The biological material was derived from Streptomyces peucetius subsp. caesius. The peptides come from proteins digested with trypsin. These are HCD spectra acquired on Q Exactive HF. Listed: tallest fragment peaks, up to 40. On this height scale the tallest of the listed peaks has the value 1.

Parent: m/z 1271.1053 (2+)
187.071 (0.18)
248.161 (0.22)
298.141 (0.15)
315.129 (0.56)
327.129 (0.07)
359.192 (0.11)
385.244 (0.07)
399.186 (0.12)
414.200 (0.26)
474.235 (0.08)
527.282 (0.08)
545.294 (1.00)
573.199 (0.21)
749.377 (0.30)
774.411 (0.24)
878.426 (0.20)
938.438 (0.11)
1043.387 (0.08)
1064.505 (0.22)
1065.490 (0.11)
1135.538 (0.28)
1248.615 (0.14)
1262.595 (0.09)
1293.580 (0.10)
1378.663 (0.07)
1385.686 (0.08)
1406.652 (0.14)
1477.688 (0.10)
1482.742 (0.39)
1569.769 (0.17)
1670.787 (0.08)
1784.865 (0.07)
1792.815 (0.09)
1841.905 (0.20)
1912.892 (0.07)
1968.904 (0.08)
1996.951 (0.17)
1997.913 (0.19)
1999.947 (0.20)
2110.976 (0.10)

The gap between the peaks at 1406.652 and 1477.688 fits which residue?
gap=71.036; residue=alanine (A); residue mass=71.037

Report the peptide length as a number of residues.
24 residues long.

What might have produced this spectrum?
DAQVQSAGNTSPHLAWEGFPAETK
Match confidence: 99%

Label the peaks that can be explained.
[(187.071, "b_2"), (248.161, "y_2"), (298.141, "int. PAE"), (315.129, "b_3"), (359.192, "y_3-18"), (399.186, "int. PAET"), (414.200, "b_4"), (527.282, "y_5-18"), (545.294, "y_5"), (749.377, "y_7"), (878.426, "y_8"), (1064.505, "y_9"), (1135.538, "y_10"), (1248.615, "y_11"), (1262.595, "precursor-17^2"), (1293.580, "b_13"), (1378.663, "a_14"), (1385.686, "y_12"), (1406.652, "b_14"), (1477.688, "b_15"), (1482.742, "y_13"), (1569.769, "y_14"), (1670.787, "y_15"), (1784.865, "y_16"), (1792.815, "b_17"), (1841.905, "y_17"), (1912.892, "y_18"), (1996.951, "b_19"), (1999.947, "y_19"), (2110.976, "y_20-17")]